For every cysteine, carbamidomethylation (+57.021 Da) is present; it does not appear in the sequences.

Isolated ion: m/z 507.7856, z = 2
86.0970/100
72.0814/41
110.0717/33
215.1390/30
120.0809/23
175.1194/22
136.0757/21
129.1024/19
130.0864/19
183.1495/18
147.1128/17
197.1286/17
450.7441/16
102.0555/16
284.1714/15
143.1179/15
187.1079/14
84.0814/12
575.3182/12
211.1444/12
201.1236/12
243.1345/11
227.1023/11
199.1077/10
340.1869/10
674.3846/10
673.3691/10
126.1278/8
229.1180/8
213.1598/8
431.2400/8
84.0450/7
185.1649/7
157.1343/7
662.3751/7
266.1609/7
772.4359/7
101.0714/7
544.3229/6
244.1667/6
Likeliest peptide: ELVELFHK - 99%
Modifications: none
Intensity explained: 65%
Bond coverage: 6 of 7
Taxon: Caenorhabditis elegans
Order taken from the database: E1-L2
Fragment annotation: 72.0814 imm(V), 84.0450 imm(E-H2O), 84.0814 imm(K-NH3), 86.0970 imm(L/I), 102.0555 a1, 110.0717 imm(H), 120.0809 imm(F), 129.1024 y1-H2O, 130.0864 y1-NH3, 147.1128 y1, 185.1649 internal LV-CO, 201.1236 internal VE-CO, 213.1598 internal LV, 215.1390 a2, 229.1180 internal VE, 243.1345 b2, 266.1609 y2-H2O, 284.1714 y2, 431.2400 y3, 544.3229 y4, 673.3691 y5, 772.4359 y6

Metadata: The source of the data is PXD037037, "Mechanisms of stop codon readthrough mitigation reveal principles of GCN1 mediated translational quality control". The study's record names Caenorhabditis elegans and Homo sapiens. Enzymatic digestion was performed using trypsin. Which instrument and fragmentation? Q Exactive HF and HCD.